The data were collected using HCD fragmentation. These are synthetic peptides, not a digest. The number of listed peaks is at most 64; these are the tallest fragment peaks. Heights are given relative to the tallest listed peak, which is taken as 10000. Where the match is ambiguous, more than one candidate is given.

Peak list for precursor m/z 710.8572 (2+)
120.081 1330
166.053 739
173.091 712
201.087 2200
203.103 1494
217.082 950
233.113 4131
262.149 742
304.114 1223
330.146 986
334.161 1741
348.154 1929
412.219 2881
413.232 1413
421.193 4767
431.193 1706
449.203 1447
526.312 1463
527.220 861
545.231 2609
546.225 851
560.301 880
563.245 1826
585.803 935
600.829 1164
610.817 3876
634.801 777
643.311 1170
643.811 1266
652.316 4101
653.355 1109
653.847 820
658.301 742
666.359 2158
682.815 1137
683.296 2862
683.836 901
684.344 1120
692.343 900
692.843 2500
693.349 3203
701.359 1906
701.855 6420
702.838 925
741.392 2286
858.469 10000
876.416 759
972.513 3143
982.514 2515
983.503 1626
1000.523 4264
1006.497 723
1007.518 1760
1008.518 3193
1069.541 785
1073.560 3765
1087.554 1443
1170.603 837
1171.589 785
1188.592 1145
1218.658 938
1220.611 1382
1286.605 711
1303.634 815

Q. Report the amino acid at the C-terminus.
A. The residue is valine (V).

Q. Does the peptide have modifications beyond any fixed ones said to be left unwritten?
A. Nope.

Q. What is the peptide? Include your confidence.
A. EAFTNPRAISTDV
Match confidence: 99%

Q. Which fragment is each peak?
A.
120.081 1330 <immonium F>
166.053 739 <n/a>
173.091 712 <a2>
201.087 2200 <b2>
203.103 1494 <n/a>
217.082 950 <internal-TD>
233.113 4131 <y2>
262.149 742 <n/a>
304.114 1223 <internal-STD>
330.146 986 <b3-H2O>
334.161 1741 <y3>
348.154 1929 <b3>
412.219 2881 <n/a>
413.232 1413 <n/a>
421.193 4767 <y4>
431.193 1706 <b4-H2O>
449.203 1447 <b4>
526.312 1463 <n/a>
527.220 861 <n/a>
545.231 2609 <b5-H2O>
546.225 851 <b5-NH3>
560.301 880 <n/a>
563.245 1826 <b5>
585.803 935 <b11-H2O^2>
600.829 1164 <n/a>
610.817 3876 <y11^2>
634.801 777 <n/a>
643.311 1170 <b12-H2O^2>
643.811 1266 <b12-NH3^2>
652.316 4101 <b12^2>
653.355 1109 <n/a>
653.847 820 <n/a>
658.301 742 <n/a>
666.359 2158 <n/a>
682.815 1137 <n/a>
683.296 2862 <n/a>
683.836 901 <n/a>
684.344 1120 <n/a>
692.343 900 <n/a>
692.843 2500 <n/a>
693.349 3203 <n/a>
701.359 1906 <n/a>
701.855 6420 <p-H2O^2>
702.838 925 <n/a>
741.392 2286 <n/a>
858.469 10000 <y8>
876.416 759 <n/a>
972.513 3143 <y9>
982.514 2515 <b9-H2O>
983.503 1626 <b9-NH3>
1000.523 4264 <b9>
1006.497 723 <n/a>
1007.518 1760 <n/a>
1008.518 3193 <n/a>
1069.541 785 <b10-H2O>
1073.560 3765 <y10>
1087.554 1443 <b10>
1170.603 837 <n/a>
1171.589 785 <n/a>
1188.592 1145 <b11>
1218.658 938 <n/a>
1220.611 1382 <n/a>
1286.605 711 <b12-NH3>
1303.634 815 <b12>

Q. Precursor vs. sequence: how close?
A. Theoretical m/z 710.8570; mass error +0.3 ppm.